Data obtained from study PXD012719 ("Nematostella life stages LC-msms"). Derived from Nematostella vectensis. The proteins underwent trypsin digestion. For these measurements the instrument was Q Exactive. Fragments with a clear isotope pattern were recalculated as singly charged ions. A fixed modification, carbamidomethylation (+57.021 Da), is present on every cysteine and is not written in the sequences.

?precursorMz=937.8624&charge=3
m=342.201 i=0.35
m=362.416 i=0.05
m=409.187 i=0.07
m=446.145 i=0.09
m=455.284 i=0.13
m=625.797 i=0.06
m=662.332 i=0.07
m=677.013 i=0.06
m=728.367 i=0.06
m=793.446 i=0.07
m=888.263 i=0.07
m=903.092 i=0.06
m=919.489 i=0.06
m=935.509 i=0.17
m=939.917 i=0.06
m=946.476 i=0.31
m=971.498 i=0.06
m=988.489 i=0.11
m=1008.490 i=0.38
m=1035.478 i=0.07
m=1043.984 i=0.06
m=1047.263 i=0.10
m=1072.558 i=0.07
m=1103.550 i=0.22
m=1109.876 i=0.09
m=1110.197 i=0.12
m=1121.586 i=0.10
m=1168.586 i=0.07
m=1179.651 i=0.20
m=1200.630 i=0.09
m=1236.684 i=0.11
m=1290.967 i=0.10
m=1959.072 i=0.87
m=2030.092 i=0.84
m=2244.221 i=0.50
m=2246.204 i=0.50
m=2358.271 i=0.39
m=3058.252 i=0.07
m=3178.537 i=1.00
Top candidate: DLLLLDVAPLSMGIETAGGVMSVLIKR
Match confidence: 0.60
Alternative assignments: other (confidence 0.40)
Peak identities: y19 = 1959.072; y20 = 2030.092; y22 = 2244.221; b3 = 342.201; b4 = 455.284